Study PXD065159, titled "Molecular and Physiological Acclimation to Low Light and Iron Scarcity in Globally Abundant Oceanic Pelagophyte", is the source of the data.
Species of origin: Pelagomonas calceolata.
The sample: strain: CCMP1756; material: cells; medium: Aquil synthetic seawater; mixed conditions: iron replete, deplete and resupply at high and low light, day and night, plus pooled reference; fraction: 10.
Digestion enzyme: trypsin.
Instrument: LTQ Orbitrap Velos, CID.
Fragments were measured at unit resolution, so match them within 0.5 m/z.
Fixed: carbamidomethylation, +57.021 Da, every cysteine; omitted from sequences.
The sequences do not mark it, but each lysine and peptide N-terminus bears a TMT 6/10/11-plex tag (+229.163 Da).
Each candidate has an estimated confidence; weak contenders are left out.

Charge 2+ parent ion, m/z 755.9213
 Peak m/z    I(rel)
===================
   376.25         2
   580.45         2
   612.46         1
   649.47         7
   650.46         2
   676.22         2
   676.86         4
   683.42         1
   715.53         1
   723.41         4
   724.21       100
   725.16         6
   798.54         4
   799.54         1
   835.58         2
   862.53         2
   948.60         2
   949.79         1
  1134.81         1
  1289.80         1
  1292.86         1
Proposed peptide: M[Oxidation]SVLADCLK (confidence 90%)
Monoisotopic mass: 1509.8301 Da
Cleavages seen: 4 of 8
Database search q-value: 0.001
Organism: Pelagomonas calceolata
Measured neutral mass: 1509.828 Da
Peak labels: 376.25 = y1, 649.47 = y3, 650.46 = y3+i, 835.58 = y5, 862.53 = b6, 948.60 = y6, 949.79 = y6+i